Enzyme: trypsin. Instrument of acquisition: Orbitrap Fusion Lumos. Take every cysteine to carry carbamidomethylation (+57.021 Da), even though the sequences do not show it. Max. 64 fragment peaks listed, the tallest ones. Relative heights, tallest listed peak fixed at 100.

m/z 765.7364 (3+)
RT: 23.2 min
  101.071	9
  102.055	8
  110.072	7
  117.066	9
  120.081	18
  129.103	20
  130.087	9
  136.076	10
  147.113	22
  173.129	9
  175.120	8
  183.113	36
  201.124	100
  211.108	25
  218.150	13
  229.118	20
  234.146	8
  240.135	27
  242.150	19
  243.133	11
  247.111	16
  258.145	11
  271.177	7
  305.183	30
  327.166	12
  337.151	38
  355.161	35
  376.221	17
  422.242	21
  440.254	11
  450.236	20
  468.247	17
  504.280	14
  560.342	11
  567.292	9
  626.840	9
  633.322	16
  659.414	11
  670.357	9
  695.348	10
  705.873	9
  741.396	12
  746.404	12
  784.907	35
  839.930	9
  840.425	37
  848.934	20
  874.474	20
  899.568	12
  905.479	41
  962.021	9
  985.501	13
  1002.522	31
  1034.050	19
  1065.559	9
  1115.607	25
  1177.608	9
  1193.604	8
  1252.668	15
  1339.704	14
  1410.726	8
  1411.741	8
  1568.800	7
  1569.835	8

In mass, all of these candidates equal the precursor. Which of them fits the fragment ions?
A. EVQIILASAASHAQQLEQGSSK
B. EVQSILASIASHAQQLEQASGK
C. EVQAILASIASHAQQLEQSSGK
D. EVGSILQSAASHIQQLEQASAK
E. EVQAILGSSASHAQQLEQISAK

Candidate D, EVGSILQSAASHIQQLEQASAK.

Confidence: very strong, 99%
Peak identities: 147.113 y1; 218.150 y2; 305.183 y3; 376.221 y4; 504.280 y5; 633.322 y6; 746.404 y7; 874.474 y8; 1002.522 y9; 1115.607 y10; 1252.668 y11; 626.840 y11++; 1339.704 y12; 670.357 y12++; 1410.726 y13; 705.873 y13++; 741.396 y14++; 1568.800 y15; 784.907 y15++; 848.934 y16++; 905.479 y17++; 962.021 y18++; 1034.050 y20++; 229.118 b2; 129.103 y1-H2O; 130.087 y1-NH3; 985.501 y9-NH3; 839.930 y16-H2O++; 840.425 y16-NH3++; 211.108 b2-H2O; 355.161 b4-H2O; 468.247 b5-H2O; 102.055 a1; 201.124 a2; 258.145 a3; 242.150 internal LQ; 243.133 internal LE; 101.071 Q immonium; 110.072 H immonium; 1411.741 y13 isotope